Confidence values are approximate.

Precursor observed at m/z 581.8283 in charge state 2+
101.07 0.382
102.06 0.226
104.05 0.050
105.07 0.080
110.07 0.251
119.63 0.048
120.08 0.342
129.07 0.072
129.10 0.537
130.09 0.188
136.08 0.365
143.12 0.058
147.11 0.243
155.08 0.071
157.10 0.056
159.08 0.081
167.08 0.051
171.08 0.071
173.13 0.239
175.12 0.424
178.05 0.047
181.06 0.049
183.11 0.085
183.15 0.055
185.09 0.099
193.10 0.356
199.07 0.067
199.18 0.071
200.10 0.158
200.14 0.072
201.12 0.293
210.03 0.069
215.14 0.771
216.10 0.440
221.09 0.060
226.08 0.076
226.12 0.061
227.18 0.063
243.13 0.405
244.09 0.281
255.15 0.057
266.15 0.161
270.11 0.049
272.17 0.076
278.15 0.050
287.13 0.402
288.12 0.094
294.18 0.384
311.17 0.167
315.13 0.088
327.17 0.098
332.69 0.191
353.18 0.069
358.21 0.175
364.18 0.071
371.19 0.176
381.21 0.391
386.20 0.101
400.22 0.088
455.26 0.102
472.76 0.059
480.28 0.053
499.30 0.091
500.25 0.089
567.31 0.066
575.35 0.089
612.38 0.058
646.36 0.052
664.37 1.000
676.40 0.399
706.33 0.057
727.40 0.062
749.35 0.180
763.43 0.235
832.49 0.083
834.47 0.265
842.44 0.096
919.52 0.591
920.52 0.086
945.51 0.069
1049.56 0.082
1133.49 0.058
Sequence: ISQAVPSVSFK, 99%
Explained intensity: 42% | Stretches of unproven order: none
Fragment matches:
* 101.07 = imm Q
* 120.08 = imm F
* 129.10 = y1-H2O
* 130.09 = y1-NH3
* 147.11 = y1
* 173.13 = a2
* 183.11 = b2-H2O
* 201.12 = b2
* 287.13 = int(SQA)
* 294.18 = y2
* 311.17 = b3-H2O
* 332.69 = y6(2+)
* 371.19 = int(PSVS)
* 381.21 = y3
* 386.20 = int(SQAV)
* 472.76 = y9-H2O(2+)
* 480.28 = y4
* 567.31 = y5
* 646.36 = y6-H2O
* 664.37 = y6
* 763.43 = y7
* 834.47 = y8
* 945.51 = y9-NH3
* 1049.56 = y10
Apparently also in the isolation window: LESGVTSISLR/2 at m/z 581.33, with y1 175.12, b2 243.13, y5 575.35, y6 676.40, y8 832.49, y9 919.52

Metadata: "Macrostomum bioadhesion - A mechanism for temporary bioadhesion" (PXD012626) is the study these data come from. The sample originates from Macrostomum lignano. Conditions of this sample: strain: DV1; material: tail tissue; extract: deglycosylated. Enzyme: trypsin. Acquired on Q Exactive with HCD.